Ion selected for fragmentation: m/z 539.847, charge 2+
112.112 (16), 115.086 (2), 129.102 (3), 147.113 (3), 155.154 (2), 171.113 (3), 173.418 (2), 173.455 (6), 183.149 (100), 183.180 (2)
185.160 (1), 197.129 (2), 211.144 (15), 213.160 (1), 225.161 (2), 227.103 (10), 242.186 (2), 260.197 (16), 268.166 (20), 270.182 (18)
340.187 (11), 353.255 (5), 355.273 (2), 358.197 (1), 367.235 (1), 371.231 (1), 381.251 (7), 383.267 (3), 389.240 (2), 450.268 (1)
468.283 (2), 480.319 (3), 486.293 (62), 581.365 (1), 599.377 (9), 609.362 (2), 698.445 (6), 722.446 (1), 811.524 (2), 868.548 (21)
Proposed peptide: [+26.0157]-AIGLVIPELK
P(correct): 90%
Other contenders: -
Intensity explained: 88% | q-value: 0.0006 | From protein: Glyceraldehyde-3-phosphate dehydrogenase (gap, D5RAR0) | Protein positions: 216-225 | Organism: Fusobacterium nucleatum | Precursor neutral mass: 1077.679 Da | Residues whose order the peaks leave open: A1-I2
Ion assignments: 147.113 [y1] | 260.197 [y2] | 389.240 [y3] | 486.293 [y4] | 599.377 [y5] | 698.445 [y6] | 811.524 [y7] | 868.548 [y8] | 211.144 [b2] | 268.166 [b3] | 381.251 [b4] | 480.319 [b5] | 129.102 [y1-H2O] | 242.186 [y2-H2O] | 371.231 [y3-H2O] | 468.283 [y4-H2O] | 581.365 [y5-H2O] | 183.149 [a2] | 353.255 [a4] | 171.113 [int. IG] | 213.160 [int. LV] | 227.103 [int. PE] | 270.182 [int. GLV] | 340.187 [int. IPE] | 383.267 [int. IGLV]

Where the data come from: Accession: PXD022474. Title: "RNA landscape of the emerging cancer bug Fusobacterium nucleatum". Biological source: Fusobacterium nucleatum subsp. nucleatum ATCC 23726. Sample conditions: strain: ATCC 23726. Proteolytic enzyme: trypsin. Fragment spectra were generated by HCD and measured on Orbitrap Fusion.